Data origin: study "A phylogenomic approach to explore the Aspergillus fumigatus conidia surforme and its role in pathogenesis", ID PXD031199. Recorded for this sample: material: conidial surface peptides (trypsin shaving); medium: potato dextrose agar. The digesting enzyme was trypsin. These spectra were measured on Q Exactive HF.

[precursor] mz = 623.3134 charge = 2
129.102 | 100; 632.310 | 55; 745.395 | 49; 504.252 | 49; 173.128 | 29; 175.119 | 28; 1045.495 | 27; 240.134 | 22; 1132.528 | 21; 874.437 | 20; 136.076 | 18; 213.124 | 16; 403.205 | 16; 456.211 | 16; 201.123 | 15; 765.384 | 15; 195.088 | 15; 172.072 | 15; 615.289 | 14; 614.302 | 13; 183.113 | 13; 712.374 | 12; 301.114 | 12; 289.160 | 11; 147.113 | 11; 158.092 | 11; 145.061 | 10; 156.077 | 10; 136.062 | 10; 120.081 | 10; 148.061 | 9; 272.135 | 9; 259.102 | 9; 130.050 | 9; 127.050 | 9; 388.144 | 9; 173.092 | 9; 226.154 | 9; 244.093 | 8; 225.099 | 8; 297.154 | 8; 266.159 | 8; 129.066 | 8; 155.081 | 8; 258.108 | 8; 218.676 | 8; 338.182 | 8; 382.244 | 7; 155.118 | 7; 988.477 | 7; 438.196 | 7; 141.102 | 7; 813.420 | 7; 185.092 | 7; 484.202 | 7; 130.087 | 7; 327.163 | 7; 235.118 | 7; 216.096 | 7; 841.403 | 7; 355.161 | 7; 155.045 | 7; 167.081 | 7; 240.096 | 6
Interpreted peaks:
127.050 internal SG-H2O
145.061 internal SG
158.092 y1-NH3
172.072 internal GN
173.128 a2
175.119 y1
183.113 b2-H2O
201.123 b2
216.096 internal TN
240.134 b3-H2O
244.093 internal NE
259.102 internal SGN
272.135 y3-NH3
289.160 y3
301.114 internal GNE
355.161 b4-NH3
388.144 internal SGNE
403.205 y4
484.202 b5-NH3
504.252 y5
615.289 y6-NH3
632.310 y6
745.395 y7
874.437 y8
988.477 y9
1045.495 y10
1132.528 y11
Candidates: {"LSGNELQTNGGR": "firm"}
Mods: none
Elemental formula: C49H84N18O20
Calculated mass: 1244.6109 Da
Share of listed intensity explained: 53%
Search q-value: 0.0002
Neutral mass: 1244.612 Da